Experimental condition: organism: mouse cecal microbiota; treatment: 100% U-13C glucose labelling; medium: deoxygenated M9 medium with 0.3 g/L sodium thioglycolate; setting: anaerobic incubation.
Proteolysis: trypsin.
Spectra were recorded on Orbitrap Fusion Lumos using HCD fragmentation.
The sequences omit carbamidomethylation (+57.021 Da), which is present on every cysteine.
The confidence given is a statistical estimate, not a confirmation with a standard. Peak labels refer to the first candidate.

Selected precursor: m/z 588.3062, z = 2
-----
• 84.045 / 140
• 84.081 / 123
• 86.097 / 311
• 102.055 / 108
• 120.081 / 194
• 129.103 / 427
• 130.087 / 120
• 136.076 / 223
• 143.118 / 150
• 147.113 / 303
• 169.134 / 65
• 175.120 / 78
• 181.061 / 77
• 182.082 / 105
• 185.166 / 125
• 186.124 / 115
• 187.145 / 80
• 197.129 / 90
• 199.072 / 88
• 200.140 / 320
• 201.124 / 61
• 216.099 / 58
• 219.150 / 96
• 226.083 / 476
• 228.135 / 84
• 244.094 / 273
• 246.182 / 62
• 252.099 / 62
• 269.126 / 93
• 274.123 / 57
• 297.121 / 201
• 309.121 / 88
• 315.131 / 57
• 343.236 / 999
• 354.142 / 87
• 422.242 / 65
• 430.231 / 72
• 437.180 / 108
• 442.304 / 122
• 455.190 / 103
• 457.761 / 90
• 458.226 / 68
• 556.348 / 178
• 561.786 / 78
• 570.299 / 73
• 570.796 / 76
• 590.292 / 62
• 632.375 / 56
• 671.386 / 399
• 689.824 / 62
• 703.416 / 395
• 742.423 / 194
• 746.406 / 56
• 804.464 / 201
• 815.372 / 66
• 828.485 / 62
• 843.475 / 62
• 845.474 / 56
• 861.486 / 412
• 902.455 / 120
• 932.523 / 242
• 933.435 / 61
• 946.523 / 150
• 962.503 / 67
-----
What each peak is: 147.11 -> y1 | 246.18 -> y2 | 343.24 -> y3 | 442.30 -> y4 | 556.35 -> y5 | 703.42 -> y6 | 804.46 -> y7 | 861.49 -> y8 | 932.52 -> y9 | 244.09 -> b2 | 315.13 -> b3 | 129.10 -> y1-H2O | 130.09 -> y1-NH3 | 843.48 -> y8-H2O | 422.24 -> y8-H2O++ | 457.76 -> y9-H2O++ | 226.08 -> b2-H2O | 297.12 -> b3-H2O | 354.14 -> b4-H2O | 455.19 -> b5-H2O | 815.37 -> b8-H2O | 102.06 -> a1 | 216.10 -> a2 | 169.13 -> internal VP-CO | 197.13 -> internal VP | 84.05 -> imm. E-H2O | 84.08 -> imm. K-NH3 | 120.08 -> imm. F
First choice: ENAGTFNVPVK
How sure: 99%
Modifications: none | Chemical formula: C52H82N14O17 | Calculated monoisotopic mass: 1174.5982 Da | Intensity explained: 59% | Backbone bonds with an ion: 9 of 10 | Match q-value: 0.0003 | Measured neutral mass: 1174.598 Da | Residues the ladder does not order: E1-N2